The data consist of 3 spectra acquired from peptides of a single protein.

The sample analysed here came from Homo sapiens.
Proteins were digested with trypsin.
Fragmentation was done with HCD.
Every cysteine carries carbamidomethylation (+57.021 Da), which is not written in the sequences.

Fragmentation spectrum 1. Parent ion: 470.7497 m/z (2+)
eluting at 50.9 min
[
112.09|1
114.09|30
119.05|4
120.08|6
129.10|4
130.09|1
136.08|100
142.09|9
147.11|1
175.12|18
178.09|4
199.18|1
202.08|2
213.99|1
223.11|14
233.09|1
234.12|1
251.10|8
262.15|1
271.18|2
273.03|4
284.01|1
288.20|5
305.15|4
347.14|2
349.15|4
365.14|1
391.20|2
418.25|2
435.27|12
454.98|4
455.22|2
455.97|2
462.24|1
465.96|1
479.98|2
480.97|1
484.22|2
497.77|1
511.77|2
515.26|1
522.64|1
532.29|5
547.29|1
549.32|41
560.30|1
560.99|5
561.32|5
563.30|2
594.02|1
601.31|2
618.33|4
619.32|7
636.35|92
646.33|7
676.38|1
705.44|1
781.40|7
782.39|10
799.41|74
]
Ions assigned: y1 +R (175.12); y2 +L (288.20); y3 +F (435.27); y4 +N (549.32); y5 +S (636.35); y6 +Y (799.41); b1 +[Acetyl]-V (142.09); b2 +Y (305.15); y2-17 (271.18); y3-17 (418.25); y4-17 (532.29); y5-18 (618.33); y5-17 (619.32); y6-18 (781.40); y6-18^2 (391.20); a1 (114.09); precursor-17^2 (462.24); int. SN (202.08); int. YS-28 (223.11); int. YS-18 (233.09); int. YS (251.10); int. YSN-18 (347.14); int. SNF (349.15); int. YSN (365.14); imm. R-17 (112.09); imm. F (120.08); imm. Y (136.08)
Candidate sequences:
1. [Acetyl]-VYSNFLR (99%)

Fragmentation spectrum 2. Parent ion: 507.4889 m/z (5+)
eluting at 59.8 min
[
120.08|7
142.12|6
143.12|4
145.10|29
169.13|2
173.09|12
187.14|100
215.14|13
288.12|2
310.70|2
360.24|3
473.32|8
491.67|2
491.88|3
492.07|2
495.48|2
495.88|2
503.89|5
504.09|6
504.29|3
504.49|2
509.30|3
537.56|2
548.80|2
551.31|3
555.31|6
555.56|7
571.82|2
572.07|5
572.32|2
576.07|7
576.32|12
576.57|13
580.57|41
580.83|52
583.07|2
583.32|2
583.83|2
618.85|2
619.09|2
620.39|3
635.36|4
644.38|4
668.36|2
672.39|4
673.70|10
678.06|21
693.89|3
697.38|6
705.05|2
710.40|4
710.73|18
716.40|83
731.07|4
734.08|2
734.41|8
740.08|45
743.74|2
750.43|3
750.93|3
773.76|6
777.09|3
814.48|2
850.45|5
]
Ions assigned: y3 +RGK (360.24); y4 +L (473.32); y5 +F (620.39); y5^2 (310.70); y11^2 (693.89); y12^2 +L (750.43); y13^2 +K (814.48); y15^3 +FR (644.38); y16^3 +T (678.06); y17^3 +D (716.40); y18^3 +A (740.08); y19^3 +T (773.76); b2 +TI (215.14); a2 (187.14); precursor-18^5 (503.89); precursor-17^5 (504.09); int. TA-28 (145.10); int. TA (173.09); int. TAD (288.12); imm. F (120.08); precursor-17^5 M+1 (504.29); precursor-17^5 M+2 (504.49); y12^2 M+1 (750.93)
Candidate sequences:
1. TITADTFRKLFRVYSNFLRGK (99%)

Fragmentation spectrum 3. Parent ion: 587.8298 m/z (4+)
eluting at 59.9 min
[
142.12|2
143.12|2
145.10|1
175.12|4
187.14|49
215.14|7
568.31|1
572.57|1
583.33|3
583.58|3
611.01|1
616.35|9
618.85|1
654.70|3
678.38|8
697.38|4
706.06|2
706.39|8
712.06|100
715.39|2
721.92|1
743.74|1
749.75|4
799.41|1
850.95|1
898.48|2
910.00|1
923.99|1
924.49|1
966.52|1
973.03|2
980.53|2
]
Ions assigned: y1 +R (175.12); y6 (799.41); y7 +V (898.48); y11^2 (721.92); y14^3 +TFR (616.35); y15^3 +D (654.70); y16^3 +A (678.38); y17^3 +T (712.06); y18^3 +I (749.75); b2 +TI (215.14); y15-17^2 (973.03); a2 (187.14); precursor-18^4 (583.33); precursor-17^4 (583.58)
Candidate sequences:
1. TITADTFRKLFRVYSNFLR (99%)

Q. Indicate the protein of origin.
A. Erythropoietin (EPO, P01588).

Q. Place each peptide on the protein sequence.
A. TITADTFRKLFRVYSNFLR (159-177), TITADTFRKLFRVYSNFLRGK (159-179), VYSNFLR (171-177).

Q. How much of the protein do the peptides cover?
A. Covered: 21 of 193 residues = 11%.